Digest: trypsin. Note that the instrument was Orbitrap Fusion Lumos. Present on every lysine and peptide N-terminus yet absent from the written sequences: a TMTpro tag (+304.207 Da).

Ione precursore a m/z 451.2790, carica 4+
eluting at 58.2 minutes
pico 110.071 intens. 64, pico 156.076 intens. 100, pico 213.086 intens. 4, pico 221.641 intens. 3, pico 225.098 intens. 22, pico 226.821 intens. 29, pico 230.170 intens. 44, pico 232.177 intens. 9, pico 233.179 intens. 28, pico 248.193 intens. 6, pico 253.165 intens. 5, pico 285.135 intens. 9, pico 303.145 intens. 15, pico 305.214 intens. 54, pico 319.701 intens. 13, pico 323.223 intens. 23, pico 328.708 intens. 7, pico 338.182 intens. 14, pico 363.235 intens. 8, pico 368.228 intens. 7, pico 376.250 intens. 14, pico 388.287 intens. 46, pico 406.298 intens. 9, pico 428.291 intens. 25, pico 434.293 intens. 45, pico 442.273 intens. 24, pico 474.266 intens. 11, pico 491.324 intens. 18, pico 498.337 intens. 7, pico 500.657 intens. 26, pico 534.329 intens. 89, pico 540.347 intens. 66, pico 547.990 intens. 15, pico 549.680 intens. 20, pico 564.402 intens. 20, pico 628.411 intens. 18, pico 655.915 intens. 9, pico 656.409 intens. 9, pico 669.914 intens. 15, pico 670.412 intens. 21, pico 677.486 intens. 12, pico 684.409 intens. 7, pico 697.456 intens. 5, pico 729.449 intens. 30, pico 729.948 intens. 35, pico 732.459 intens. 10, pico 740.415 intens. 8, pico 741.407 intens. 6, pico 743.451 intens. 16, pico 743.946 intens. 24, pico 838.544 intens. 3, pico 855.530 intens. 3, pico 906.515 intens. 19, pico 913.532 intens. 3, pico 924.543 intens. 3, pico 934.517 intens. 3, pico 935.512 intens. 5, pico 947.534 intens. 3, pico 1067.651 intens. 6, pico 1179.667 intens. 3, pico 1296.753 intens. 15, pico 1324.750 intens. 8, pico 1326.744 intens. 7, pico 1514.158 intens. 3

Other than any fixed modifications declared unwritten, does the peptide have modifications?
No, none to report.

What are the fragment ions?
- 156.08: y1
- 303.15: y2
- 368.23: y3^2
- 947.53: y5
- 474.27: y5^2
- 376.25: b1
- 323.22: b3^2
- 428.29: b5^2
- 1067.65: b7
- 534.33: b7^2
- 500.66: b8^3
- 549.68: b9^3
- 285.14: y2-18
- 628.41: b3-17
- 363.24: b4-17^2
- 838.54: b5-17
- 855.53: int. PLPDK
- 110.07: imm H
- 305.21: intact tag

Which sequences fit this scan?
ALRPLPDKFH
Confidence in the match: 0.99